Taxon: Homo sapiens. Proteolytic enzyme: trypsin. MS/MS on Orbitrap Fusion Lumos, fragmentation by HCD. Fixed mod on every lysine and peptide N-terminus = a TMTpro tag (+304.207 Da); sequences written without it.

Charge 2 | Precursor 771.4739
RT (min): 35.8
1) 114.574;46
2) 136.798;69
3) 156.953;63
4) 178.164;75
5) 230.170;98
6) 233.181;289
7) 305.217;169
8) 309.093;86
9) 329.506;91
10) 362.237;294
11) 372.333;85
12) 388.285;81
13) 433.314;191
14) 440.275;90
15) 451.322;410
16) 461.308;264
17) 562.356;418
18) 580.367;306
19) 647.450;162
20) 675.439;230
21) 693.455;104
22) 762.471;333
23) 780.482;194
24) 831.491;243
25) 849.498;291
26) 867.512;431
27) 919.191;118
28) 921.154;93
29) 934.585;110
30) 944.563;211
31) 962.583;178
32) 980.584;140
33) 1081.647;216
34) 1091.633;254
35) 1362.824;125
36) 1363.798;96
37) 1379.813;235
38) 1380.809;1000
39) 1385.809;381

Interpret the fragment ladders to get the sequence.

With a charge of 2+, the precursor at m/z 771.4739 amounts to 1540.933 Da as a neutral molecule.

Reading the y ions from the C-terminus, with water plus a proton (19.018) as the start:
y1 451.322: +432.304 = K(+304.21)
y2 580.367: +129.045 = E
y3 693.455: +113.088 = L/I
y4 780.482: +87.027 = S
y5 867.512: +87.030 = S
y7 1081.647: +214.135 = possibly L/I + T
Remaining mass between the last y ion and MH+: 460.29 = possibly R, or G + V, after taking off the terminal +304.21

b fragments, read from the N-terminus, starting with one proton (1.007):
b1 362.237: +361.230 = G with the terminal +304.21
b2 461.308: +99.071 = V
b3 562.356: +101.048 = T
b4 675.439: +113.083 = L/I
b5 762.471: +87.032 = S
b6 849.498: +87.027 = S
b7 962.583: +113.085 = L/I
b8 1091.633: +129.050 = E
Delta mass, final b ion to full peptide (MH+ minus water): 432.30 = K(+304.21)

The matching peptide is GVTISSIEK; 1540.932 Da is its calculated mass. Telling L from I takes more than these masses.

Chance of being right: 99%
Peak assignments:
  305.217 cleaved tag
  362.237 b1
  433.314 a2
  451.322 y1
  461.308 b2
  562.356 b3
  580.367 y2
  675.439 b4
  693.455 y3
  762.471 b5
  780.482 y4
  831.491 b6-H2O
  849.498 b6
  867.512 y5
  962.583 b7
  1081.647 y7
  1091.633 b8